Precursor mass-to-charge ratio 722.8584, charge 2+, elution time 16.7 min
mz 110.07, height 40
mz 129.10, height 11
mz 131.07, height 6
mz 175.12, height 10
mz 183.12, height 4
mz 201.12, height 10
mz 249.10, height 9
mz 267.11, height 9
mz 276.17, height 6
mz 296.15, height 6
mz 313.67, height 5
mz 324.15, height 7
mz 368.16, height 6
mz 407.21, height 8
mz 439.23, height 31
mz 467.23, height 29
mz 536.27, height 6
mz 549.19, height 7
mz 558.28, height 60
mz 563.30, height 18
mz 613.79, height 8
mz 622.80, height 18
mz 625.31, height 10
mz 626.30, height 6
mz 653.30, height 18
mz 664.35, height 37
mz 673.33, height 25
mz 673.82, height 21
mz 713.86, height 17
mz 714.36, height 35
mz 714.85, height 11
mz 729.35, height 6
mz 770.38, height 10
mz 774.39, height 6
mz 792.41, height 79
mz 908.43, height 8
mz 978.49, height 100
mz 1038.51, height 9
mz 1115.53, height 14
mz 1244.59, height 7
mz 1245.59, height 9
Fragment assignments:
m/z 175.12: y(1)
m/z 276.17: y(2)
m/z 407.21: y(3)
m/z 563.30: y(5)
m/z 664.35: y(6)
m/z 792.41: y(7)
m/z 978.49: y(8)
m/z 1115.53: y(9)
m/z 558.28: y(9)^2
m/z 1244.59: y(10)
m/z 622.80: y(10)^2
m/z 673.33: y(11)^2
m/z 201.12: b(2)
m/z 467.23: b(4)
m/z 653.30: b(5)
m/z 1038.51: b(9)
m/z 774.39: y(7)-18
m/z 613.79: y(10)-18^2
m/z 183.12: b(2)-18
m/z 439.23: a(4)
m/z 625.31: a(5)
m/z 713.86: p-18^2
m/z 249.10: EH-18 internal
m/z 267.11: EH internal
m/z 296.15: HW-28 internal
m/z 324.15: HW internal
m/z 368.16: TEH internal
m/z 110.07: immonium H
m/z 1245.59: y(10) isotope
Best candidate: VTEHWQTGVMTR
Probability: 0.99
Lower-ranked matches: none in contention
Modifications: none
Explained intensity: 82%
Source protein: Formate dehydrogenase-N subunit alpha (fdnG, A0A4P6HN14)
Protein positions: 684-695
Precursor neutral mass: 1443.702 Da
Order not shown by the fragments: G8-V9

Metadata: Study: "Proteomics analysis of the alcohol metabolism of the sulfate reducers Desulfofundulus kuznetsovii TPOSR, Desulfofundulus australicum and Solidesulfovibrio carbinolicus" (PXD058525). Sample conditions: material: cells; genotype: wild type; treatment: electron donor: ethanol; dose: 20 mM; medium: sulfate basal medium with cobalt and vitamin B12; time: mid-exponential phase. Proteins were subjected to digestion with trypsin. MS/MS on Orbitrap Exploris 480, fragmentation by HCD.